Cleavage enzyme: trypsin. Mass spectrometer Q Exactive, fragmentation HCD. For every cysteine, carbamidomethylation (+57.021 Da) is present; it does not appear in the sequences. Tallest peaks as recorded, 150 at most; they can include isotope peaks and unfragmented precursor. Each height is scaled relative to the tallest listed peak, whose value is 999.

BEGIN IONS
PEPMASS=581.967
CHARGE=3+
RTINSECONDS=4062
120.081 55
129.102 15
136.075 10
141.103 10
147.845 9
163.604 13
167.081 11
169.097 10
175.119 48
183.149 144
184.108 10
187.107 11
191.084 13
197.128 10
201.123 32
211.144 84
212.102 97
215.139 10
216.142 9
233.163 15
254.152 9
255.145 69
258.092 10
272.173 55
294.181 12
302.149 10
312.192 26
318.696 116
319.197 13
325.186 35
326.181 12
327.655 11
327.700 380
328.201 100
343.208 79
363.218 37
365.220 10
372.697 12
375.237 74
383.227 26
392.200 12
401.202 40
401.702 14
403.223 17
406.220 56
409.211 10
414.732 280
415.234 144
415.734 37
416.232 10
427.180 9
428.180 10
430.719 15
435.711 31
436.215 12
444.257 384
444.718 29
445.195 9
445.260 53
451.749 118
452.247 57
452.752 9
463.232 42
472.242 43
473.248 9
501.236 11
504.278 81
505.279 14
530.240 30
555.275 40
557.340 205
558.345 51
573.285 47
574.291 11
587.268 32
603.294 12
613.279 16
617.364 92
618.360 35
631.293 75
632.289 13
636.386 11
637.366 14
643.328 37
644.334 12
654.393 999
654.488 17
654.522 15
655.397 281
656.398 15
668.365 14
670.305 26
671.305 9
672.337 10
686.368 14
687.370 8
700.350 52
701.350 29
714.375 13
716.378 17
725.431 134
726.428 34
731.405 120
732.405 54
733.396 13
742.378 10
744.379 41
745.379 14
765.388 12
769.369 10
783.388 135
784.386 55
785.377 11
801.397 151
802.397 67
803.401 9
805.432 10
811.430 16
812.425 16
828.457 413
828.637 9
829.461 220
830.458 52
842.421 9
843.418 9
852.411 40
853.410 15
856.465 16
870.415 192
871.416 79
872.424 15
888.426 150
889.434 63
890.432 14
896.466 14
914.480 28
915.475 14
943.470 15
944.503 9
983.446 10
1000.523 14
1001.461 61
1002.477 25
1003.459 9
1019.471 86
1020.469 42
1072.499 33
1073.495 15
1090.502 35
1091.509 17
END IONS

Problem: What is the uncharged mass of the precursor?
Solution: 1742.879 Da. Working: subtract the proton mass 1.00728 from the m/z, then multiply by 3.

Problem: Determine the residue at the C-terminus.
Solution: Arginine, symbol R.

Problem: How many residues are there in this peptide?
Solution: The peptide has 17 residues.

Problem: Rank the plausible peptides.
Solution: TPMGPFLGSMAPLTAPR, secure, 99%

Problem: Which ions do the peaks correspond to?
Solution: 120.081 is Imm-F, 141.103 is AP-CO internal, 169.097 is AP internal, 175.119 is y1, 183.149 is PL-CO internal, 197.128 is LT-H2O internal, 211.144 is PL internal, 215.139 is LT internal, 255.145 is y2-NH3, 272.173 is y2, 294.181 is PLT-H2O internal, 302.149 is a3, 312.192 is PLT internal, 318.696 is y6-H2O++, 319.197 is y6-H2O++ iso1, 326.181 is y3-NH3, 327.700 is y6++, 328.201 is y6++ iso1, 343.208 is y3, 363.218 is y7++, 383.227 is APLT internal, 415.234 is GPFL internal, 444.257 is y4, 445.260 is y4 iso1, 530.240 is PMGPF internal, 557.340 is y5, 558.345 is y5 iso1, 603.294 is a6, 613.279 is b6-H2O, 631.293 is b6, 636.386 is y6-H2O, 637.366 is y6-NH3, 643.328 is PMGPFL internal, 644.334 is PMGPFL internal iso1, 654.393 is y6, 655.397 is y6 iso1, 656.398 is y6 iso2, 716.378 is a7, 725.431 is y7, 726.428 is y7 iso1, 744.379 is b7, 745.379 is b7 iso1, 783.388 is b8-H2O, 784.386 is b8-H2O iso1, 801.397 is b8, 802.397 is b8 iso1, 803.401 is b8 iso2, 856.465 is y8, 870.415 is b9-H2O, 871.416 is b9-H2O iso1, 872.424 is b9-H2O iso2, 888.426 is b9, 889.434 is b9 iso1, 890.432 is b9 iso2, 1000.523 is y10, 1001.461 is b10-H2O, 1019.471 is b10, 1020.469 is b10 iso1, 1072.499 is b11-H2O, 1073.495 is b11-H2O iso1, 1090.502 is b11, 1091.509 is b11 iso1

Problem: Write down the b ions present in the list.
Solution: b6, b7, b8, b9, b10 and b11.

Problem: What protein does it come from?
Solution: acetyl-CoA C-acetyltransferase (PSYICH_LOCUS9328, A0A9P0CYT3), residues 32 to 48.

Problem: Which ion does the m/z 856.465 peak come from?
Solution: Peak m/z 856.465 -> y8: the last 8 residues (MAPLTAPR), charge 1+.